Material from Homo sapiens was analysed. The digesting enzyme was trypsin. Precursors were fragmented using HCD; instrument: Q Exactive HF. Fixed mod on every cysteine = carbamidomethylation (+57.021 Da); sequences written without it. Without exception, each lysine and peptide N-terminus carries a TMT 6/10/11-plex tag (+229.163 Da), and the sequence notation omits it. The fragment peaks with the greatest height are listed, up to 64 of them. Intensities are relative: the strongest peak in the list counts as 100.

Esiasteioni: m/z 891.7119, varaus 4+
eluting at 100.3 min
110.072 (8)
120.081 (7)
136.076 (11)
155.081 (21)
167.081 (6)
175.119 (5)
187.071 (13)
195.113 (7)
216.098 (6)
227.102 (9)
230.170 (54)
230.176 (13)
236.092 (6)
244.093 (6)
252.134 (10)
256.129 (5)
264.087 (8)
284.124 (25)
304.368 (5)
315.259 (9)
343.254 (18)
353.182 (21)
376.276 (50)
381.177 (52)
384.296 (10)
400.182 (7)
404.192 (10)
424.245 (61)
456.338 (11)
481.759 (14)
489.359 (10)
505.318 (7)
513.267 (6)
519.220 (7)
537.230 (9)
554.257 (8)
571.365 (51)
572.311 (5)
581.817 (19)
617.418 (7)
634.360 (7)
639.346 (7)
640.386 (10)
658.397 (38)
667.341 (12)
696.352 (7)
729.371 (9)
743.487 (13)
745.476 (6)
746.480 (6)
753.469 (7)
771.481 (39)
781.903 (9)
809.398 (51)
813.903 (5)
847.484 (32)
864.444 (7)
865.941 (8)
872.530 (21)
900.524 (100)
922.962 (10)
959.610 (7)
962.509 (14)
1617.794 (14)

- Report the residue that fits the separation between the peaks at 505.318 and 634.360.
  Here the gap is 129.042, a match for glutamate (E) with its residue mass of 129.043.

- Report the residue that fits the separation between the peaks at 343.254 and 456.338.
  For a gap of 113.084, the match is leucine or isoleucine (L/I), with residue mass 113.084.

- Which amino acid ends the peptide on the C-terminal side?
  Lysine, i.e. K.

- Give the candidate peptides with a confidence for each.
  LLDSLEPPGEPGPSTNIPENDTVDGREEK
Conf.: almost certain

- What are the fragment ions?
  900.52 = b6, 424.25 = y5^2, 230.17 = whole tag, 381.18 = int. EPPG, 809.40 = y12^2, 571.37 = b3, 376.28 = y1, 771.48 = b5, 658.40 = b4, 847.48 = y5, 284.12 = int. PGE, 872.53 = a6, 155.08 = int. PG, 581.82 = y8^2, 343.25 = b1, 481.76 = y6^2, 962.51 = y6, 1617.79 = y12, 187.07 = int. GE, 743.49 = a5, 456.34 = b2, 922.96 = y14^2, 640.39 = b4-18, 252.13 = int. PPG, 227.10 = int. EP, 315.26 = a1, 865.94 = y13^2, 554.26 = int. PGPSTN, 400.18 = int. PSTN, 634.36 = y3, 696.35 = y10^2, 753.47 = b5-18, 505.32 = y2, 195.11 = int. PP, 216.10 = int. TN, 513.27 = int. PSTNI, 244.09 = int. EN

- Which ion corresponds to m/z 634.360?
  m/z 634.360 is due to y3, that is, the last 3 residues (EEK), charge 1+.

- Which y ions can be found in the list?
  y1, y2, y3, y5, y6, y8, y10, y12, y13 and y14.

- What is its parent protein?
  Protein TFG (TFG, Q92734), residues 119 to 147.

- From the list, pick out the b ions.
  b1, b2, b3, b4, b5 and b6.